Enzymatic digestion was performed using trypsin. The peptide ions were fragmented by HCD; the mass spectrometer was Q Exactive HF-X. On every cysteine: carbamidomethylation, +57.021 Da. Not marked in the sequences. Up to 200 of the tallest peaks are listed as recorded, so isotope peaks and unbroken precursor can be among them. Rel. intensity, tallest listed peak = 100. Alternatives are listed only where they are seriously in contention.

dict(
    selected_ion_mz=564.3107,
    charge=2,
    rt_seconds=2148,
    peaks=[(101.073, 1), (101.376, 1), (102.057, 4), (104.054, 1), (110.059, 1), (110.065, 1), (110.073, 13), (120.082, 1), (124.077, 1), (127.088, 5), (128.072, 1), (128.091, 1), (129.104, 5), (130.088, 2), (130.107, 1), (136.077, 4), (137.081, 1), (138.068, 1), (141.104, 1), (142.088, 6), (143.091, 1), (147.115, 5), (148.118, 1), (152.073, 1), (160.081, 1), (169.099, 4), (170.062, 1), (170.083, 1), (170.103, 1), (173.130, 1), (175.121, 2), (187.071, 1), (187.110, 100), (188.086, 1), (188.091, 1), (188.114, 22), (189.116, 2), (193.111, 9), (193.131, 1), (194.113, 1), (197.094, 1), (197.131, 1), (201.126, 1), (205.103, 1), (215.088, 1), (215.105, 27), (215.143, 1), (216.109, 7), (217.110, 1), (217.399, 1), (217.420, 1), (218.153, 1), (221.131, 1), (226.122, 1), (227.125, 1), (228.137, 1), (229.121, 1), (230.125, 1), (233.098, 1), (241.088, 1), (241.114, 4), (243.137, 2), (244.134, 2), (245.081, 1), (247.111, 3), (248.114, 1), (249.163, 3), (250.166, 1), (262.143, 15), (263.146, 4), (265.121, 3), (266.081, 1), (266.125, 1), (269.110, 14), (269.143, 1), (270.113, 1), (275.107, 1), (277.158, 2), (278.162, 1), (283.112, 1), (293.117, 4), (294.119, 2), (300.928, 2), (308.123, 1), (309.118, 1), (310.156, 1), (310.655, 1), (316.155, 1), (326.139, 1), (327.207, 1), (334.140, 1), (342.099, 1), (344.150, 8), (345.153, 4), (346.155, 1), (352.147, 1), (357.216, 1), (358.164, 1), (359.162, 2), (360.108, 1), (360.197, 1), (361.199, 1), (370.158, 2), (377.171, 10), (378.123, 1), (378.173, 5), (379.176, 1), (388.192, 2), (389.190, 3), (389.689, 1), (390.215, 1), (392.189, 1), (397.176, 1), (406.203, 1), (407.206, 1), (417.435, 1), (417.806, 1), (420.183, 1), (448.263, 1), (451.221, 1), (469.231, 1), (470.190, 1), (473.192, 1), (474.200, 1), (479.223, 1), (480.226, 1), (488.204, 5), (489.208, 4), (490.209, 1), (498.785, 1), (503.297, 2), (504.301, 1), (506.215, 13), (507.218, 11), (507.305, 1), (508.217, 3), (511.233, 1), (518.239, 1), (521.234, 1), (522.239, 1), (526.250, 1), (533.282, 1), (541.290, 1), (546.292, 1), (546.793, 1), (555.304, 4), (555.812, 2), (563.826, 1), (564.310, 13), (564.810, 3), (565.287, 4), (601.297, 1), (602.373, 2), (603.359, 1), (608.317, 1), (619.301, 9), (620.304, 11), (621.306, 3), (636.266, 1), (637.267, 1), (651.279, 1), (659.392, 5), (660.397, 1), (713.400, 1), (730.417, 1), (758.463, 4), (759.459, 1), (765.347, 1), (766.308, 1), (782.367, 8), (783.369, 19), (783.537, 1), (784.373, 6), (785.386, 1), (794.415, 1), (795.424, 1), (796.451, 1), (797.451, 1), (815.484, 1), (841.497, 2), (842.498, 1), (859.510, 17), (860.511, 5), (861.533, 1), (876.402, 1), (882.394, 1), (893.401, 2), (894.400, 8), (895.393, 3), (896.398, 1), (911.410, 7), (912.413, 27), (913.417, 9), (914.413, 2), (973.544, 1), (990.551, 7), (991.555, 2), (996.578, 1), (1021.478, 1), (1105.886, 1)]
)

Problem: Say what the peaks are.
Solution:
175.121 → y1
390.215 → y4
503.297 → y5
602.373 → y6
659.392 → y7
758.463 → y8
859.510 → y9
990.551 → y10
269.110 → b2
370.158 → b3
469.231 → b4
526.250 → b5
841.497 → y9-H2O
352.147 → b3-H2O
451.221 → b4-H2O
241.114 → a2
555.304 → p-H2O++
564.310 → p++
104.054 → immonium M
110.073 → immonium H
270.113 → b2 M+1
504.301 → y5 M+1
564.810 → p++ M+1
660.397 → y7 M+1
842.498 → y9-H2O M+1
860.511 → y9 M+1
991.555 → y10 M+1

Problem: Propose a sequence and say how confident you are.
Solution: HMTVGVIGTGR (confidence 0.99)
Probable second peptide in the scan: DVEYIEDDK, 2+, precursor 563.26. Ions: y1 147.115, b2 215.105, y2 262.143, b3 344.150, y3 377.171, y4 506.215, b4 507.218, y5 619.301, b5 620.304, y6 782.367, y7 911.410